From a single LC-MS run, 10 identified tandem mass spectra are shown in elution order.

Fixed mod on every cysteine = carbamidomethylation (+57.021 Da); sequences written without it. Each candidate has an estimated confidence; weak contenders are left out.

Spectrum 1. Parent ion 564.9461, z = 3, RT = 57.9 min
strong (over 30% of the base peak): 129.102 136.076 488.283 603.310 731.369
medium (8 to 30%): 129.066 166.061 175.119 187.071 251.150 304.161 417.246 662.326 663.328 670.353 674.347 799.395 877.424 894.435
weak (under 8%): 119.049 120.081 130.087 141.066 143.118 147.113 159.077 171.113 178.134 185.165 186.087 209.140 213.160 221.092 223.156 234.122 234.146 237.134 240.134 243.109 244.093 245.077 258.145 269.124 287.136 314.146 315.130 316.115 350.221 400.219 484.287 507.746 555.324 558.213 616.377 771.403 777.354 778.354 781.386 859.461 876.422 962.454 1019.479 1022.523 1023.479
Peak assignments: {"136.076": "immonium Y", "731.369": "y7", "603.310": "y5", "488.283": "y4", "799.395": "b8", "175.119": "y1", "674.347": "y6", "417.246": "y3", "670.353": "b7", "894.435": "y8", "129.066": "internal GA", "304.161": "y2", "187.071": "internal AD", "243.109": "internal GGQ", "221.092": "internal YG", "245.077": "internal DE", "186.087": "internal GQ", "555.324": "b6", "484.287": "b5", "159.077": "internal AD-CO", "771.403": "a8", "1019.479": "b10", "244.093": "internal GAD", "171.113": "internal IG", "316.115": "internal ADE", "876.422": "y8-H2O", "314.146": "internal GGQA", "400.219": "y3-NH3", "315.130": "internal QAD", "962.454": "b9", "781.386": "b8-H2O", "287.136": "y2-NH3", "143.118": "internal IG-CO", "1023.479": "y9"}
Candidates:
1) KIGGQADEYGADALER: secure, 99%
PTMs: none

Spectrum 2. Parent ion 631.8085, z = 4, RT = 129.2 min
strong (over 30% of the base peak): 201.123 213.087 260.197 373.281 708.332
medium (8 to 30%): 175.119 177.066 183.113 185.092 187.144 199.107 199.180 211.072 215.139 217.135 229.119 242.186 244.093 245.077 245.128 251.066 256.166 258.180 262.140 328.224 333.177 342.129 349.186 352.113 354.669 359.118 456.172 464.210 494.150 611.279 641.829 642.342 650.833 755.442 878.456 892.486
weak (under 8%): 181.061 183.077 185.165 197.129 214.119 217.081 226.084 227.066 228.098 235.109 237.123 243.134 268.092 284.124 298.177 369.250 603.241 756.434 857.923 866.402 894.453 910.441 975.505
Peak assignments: {"708.332": "y6", "611.279": "y5", "354.669": "y6 2+", "755.442": "b7", "464.210": "y4", "349.186": "y3", "641.829": "b12-H2O 2+", "175.119": "y1", "245.128": "y2-NH3", "328.224": "internal LTL", "650.833": "b12 2+", "866.402": "y8", "857.923": "b16 2+"}
Candidates:
1) RGDVLTLHYSGTLEDGTPFDSSR isolated at M+1: probable, 90%
PTMs: none

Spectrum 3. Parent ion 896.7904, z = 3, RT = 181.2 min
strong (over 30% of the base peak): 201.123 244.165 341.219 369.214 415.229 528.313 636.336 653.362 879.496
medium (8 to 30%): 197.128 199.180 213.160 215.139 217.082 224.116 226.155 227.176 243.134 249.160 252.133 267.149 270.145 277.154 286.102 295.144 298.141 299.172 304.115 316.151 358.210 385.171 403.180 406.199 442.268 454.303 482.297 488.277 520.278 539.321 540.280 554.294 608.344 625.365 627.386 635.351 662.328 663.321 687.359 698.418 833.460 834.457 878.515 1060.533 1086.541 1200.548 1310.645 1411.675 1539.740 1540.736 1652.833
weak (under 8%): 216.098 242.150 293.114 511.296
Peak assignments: {"341.219": "y3", "244.165": "y2", "201.123": "b2", "1411.675": "y12", "385.171": "b4-H2O", "298.141": "b3-H2O", "1310.645": "y11", "406.199": "internal IEY", "442.268": "y4", "286.102": "internal TDS-H2O", "403.180": "b4", "1652.833": "y14", "1540.736": "y13 M+1", "1539.740": "y13", "1060.533": "y9", "226.155": "y2-H2O", "304.115": "internal TDS", "316.151": "b3"}
Candidates:
1) VTDSIEYLLLQTSYGTHHWTPPK isolated at M+2: secure, 98%
PTMs: none

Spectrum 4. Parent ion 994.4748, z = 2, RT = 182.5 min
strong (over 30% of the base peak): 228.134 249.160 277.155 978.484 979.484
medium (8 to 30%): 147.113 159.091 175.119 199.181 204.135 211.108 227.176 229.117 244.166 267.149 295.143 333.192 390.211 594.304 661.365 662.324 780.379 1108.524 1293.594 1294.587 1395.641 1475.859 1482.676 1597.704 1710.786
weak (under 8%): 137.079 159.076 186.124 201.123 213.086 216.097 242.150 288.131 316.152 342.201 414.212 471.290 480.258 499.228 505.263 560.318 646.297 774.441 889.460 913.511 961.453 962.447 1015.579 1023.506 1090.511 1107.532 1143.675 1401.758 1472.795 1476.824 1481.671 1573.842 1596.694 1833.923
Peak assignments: {"249.160": "a2", "277.155": "b2", "979.484": "y7 M+1", "978.484": "y7", "159.091": "immonium W", "1294.587": "y10 M+1", "1597.704": "y13 M+1", "147.113": "y1", "199.181": "internal LI-CO", "333.192": "y2", "594.304": "y4", "227.176": "internal LI", "1482.676": "y12 M+1", "229.117": "internal ID", "1293.594": "y10", "780.379": "y5", "505.263": "b4", "480.258": "y3", "499.228": "internal PTWN", "646.297": "internal PTWNF", "1107.532": "y8", "316.152": "internal IDS", "961.453": "y7-NH3", "1596.694": "y13", "159.076": "internal TG", "342.201": "internal LID", "201.123": "internal ID-CO", "1481.671": "y12"}
Candidates:
1) YLIDSTGEEPTWNFWK isolated at M+2: secure, 99%
PTMs: none

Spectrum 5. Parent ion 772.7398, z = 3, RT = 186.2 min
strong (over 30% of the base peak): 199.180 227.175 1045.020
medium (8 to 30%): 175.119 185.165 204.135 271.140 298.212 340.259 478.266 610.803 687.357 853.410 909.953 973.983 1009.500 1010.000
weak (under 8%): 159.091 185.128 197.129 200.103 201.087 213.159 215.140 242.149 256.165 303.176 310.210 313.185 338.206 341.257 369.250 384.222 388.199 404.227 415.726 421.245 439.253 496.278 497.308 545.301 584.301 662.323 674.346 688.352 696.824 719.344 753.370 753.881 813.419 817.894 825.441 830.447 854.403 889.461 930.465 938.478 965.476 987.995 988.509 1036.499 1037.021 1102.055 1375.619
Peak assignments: {"199.180": "a2", "227.175": "b2", "1045.020": "y18 2+", "175.119": "y1", "853.410": "y14 2+", "298.212": "b3", "909.953": "y15 2+", "1010.000": "y17 2+ M+1", "271.140": "internal AAQ", "610.803": "y9 2+", "1009.500": "y17 2+", "973.983": "y16 2+", "830.447": "y6", "384.222": "internal IAAQ", "965.476": "y16-NH3 2+", "185.128": "internal IA", "817.894": "y13 2+", "200.103": "internal AQ", "497.308": "b5", "696.824": "y11 2+", "369.250": "b4", "753.370": "y12 2+", "313.185": "internal AQL", "341.257": "a4", "1375.619": "y11-NH3", "256.165": "internal IAA", "242.149": "internal QL", "1036.499": "y18-NH3 2+", "545.301": "y4", "813.419": "y6-NH3", "201.087": "internal AE", "415.726": "y6 2+", "674.346": "y5"}
Candidates:
1) IIAAQLAEIGDQFDREIQER isolated at M+1: secure, 99%
PTMs: none

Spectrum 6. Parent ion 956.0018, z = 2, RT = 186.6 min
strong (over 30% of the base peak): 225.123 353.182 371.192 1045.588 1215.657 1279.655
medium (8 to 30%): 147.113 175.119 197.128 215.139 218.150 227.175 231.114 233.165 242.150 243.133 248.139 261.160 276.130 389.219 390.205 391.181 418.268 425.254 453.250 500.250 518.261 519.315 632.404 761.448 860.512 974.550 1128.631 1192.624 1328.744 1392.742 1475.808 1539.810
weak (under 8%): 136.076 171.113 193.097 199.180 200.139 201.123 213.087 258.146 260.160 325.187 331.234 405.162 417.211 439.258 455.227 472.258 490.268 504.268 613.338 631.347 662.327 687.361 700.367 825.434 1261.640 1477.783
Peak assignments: {"353.182": "b3-H2O", "371.192": "b3", "1279.655": "y12", "1215.657": "y12-CH4SO", "225.123": "b2-H2O", "1045.588": "y10", "518.261": "b4", "215.139": "a2", "761.448": "y7", "500.250": "b4-H2O", "974.550": "y9", "1392.742": "y13", "519.315": "y5", "242.150": "internal LQ", "418.268": "y4", "218.150": "y2", "632.404": "y6", "1328.744": "y13-CH4SO", "389.219": "internal LQF", "147.113": "y1", "243.133": "b2", "1539.810": "y14", "1192.624": "y11", "233.165": "internal FL-CO", "1128.631": "y11-CH4SO", "1475.808": "y14-CH4SO", "261.160": "internal FL", "860.512": "y8", "490.268": "a4", "331.234": "y3", "613.338": "b5-H2O", "631.347": "b5", "201.123": "y2-NH3", "200.139": "y2-H2O", "825.434": "y15-H2O 2+", "1261.640": "y12-H2O", "700.367": "b6-H2O"}
Candidates:
1) ELQFLSM[+15.9949]ANVELTSLAK isolated at M+1: secure, 99%
PTMs: oxidation on M7

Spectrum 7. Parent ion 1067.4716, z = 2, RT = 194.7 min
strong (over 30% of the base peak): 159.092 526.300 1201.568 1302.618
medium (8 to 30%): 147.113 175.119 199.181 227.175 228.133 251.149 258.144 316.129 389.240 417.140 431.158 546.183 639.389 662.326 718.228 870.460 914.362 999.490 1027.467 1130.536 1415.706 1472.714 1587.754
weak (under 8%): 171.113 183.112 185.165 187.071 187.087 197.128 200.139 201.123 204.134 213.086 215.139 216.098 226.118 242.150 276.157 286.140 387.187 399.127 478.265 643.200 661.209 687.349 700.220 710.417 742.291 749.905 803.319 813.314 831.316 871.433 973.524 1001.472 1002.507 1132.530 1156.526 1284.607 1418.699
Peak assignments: {"159.092": "immonium W", "1302.618": "y11", "1201.568": "y10", "526.300": "y4", "1130.536": "y9", "999.490": "y8", "1587.754": "y14", "417.140": "b3", "147.113": "y1", "1472.714": "y13", "718.228": "b6", "870.460": "y7", "431.158": "internal DWE", "316.129": "internal WE", "389.240": "y3", "914.362": "b8-H2O", "639.389": "y5", "1415.706": "y12", "546.183": "b4", "258.144": "y2-H2O", "251.149": "internal LH", "215.139": "internal LT", "276.157": "y2", "399.127": "b3-H2O", "831.316": "b7", "171.113": "internal GL", "286.140": "internal N[+0.9840]GL", "813.314": "b7-H2O", "710.417": "y6", "700.220": "b6-H2O", "803.319": "a7", "643.200": "b5-H2O", "1284.607": "y11-H2O", "661.209": "b5", "197.128": "internal LT-H2O", "387.187": "internal N[+0.9840]GLT"}
Candidates:
1) DDWEN[+0.9840]GLTAMECALHLEK isolated at M+1: probable, 90%
PTMs: deamidation on N5

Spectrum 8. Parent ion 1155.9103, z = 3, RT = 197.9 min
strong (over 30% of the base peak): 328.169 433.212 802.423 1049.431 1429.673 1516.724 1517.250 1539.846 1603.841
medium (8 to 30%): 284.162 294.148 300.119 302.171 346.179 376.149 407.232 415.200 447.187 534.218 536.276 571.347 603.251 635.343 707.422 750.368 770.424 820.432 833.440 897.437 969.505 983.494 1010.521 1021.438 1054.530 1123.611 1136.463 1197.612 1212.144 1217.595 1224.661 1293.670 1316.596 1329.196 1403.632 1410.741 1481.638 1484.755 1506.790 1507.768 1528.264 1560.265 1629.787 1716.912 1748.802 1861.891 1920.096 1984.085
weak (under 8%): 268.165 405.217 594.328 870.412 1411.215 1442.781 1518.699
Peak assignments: {"1603.841": "y14", "802.423": "y14 2+", "328.169": "b3-H2O", "1539.846": "y14-CH4SO", "433.212": "b4", "770.424": "y14-CH4SO 2+", "1861.891": "b18", "897.437": "y7", "1984.085": "y18", "302.171": "internal TIS", "415.200": "b4-H2O", "294.148": "y2", "635.343": "y5", "407.232": "y3", "1010.521": "y8", "346.179": "b3", "536.276": "y4", "1920.096": "y18-CH4SO", "1293.670": "y24 2+", "1506.790": "y13", "1507.768": "y28-H2O 2+", "1560.265": "y29 2+", "376.149": "internal PDY", "1212.144": "y23 2+", "750.368": "y6", "1481.638": "b14", "1716.912": "y15", "833.440": "y7-CH4SO", "300.119": "internal SPD", "1329.196": "y25 2+", "284.162": "internal TIS-H2O", "1410.741": "y26 2+", "1748.802": "b17", "1224.661": "y10", "1123.611": "y9", "571.347": "y5-CH4SO", "447.187": "internal PDYA", "594.328": "internal PPNATL", "1442.781": "y13-CH4SO", "268.165": "internal PGI", "405.217": "a4"}
Candidates:
1) MTISPDYAYGSTGHPGIIPPNATLIFDVELM[+15.9949]K isolated at M+1: secure, 99%
PTMs: oxidation on M31

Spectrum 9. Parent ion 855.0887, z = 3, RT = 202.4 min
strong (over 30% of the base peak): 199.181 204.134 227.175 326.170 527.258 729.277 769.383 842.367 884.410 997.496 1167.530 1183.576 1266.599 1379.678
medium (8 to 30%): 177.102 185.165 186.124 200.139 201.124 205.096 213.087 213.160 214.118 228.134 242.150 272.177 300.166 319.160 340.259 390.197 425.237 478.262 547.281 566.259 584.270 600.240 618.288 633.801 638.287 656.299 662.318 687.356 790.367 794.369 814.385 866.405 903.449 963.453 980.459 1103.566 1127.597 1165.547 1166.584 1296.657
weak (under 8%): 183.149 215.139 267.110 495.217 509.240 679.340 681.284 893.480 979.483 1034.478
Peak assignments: {"842.367": "b7", "884.410": "y8", "1167.530": "b10", "997.496": "y9", "1183.576": "y10", "1266.599": "b11", "326.170": "internal PLD", "1379.678": "b12", "204.134": "y2", "527.258": "y5", "729.277": "b6", "769.383": "y7", "656.299": "y6", "584.270": "b10 2+", "1296.657": "y11", "633.801": "b11 2+", "980.459": "y9-NH3", "390.197": "y4", "866.405": "y8-H2O", "177.102": "a2", "185.165": "internal VL-CO", "186.124": "y2-H2O", "213.160": "internal VL", "638.287": "y6-H2O", "425.237": "internal PLDV", "319.160": "y3", "205.096": "b2", "600.240": "b5", "1165.547": "y10-H2O", "509.240": "y5-H2O", "979.483": "y9-H2O", "495.217": "internal DIEH", "267.110": "internal EH"}
Candidates:
1) GFEEHELPLDVLWLDIEHADGK isolated at M+1: secure, 99%
PTMs: none

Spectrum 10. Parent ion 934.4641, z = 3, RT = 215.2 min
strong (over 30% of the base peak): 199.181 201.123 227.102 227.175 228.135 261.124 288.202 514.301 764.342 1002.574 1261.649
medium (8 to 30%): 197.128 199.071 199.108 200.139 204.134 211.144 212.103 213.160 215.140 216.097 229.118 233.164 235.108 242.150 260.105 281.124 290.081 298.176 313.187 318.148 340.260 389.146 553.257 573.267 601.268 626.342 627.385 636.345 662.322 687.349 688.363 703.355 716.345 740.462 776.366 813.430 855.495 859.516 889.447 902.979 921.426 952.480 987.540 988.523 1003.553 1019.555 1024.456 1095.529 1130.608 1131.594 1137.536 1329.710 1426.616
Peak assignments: {"514.301": "y4", "764.342": "b7", "288.202": "y2", "1002.574": "y8", "1261.649": "y10", "1130.608": "y9", "855.495": "y7", "627.385": "y5", "776.366": "internal PYLCEI", "1024.456": "b9", "740.462": "y6", "1137.536": "b10", "1426.616": "b12", "601.268": "b6"}
Candidates:
1) AHASAYYPYLCEIMQFDLIPELR isolated at M+1: probable, 90%
PTMs: only the fixed ones

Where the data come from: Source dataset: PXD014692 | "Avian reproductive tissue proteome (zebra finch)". organism=Taeniopygia guttata. The study characterises the germline-restricted chromosome (GRC) of the zebra finch and tests whether GRC-linked gene paralogs are translated. Testes from seven males and ovaries from two females were analysed by gel-fractionated shotgun proteomics, searching for peptides specific to GRC-linked versus autosomal paralogs. Experimental condition: run type: fraction series; extract: RIPA buffer protein extract, SDS-PAGE in-gel tryptic digest. Cleaved with trypsin. Data were collected with HCD fragmentation on Q Exactive.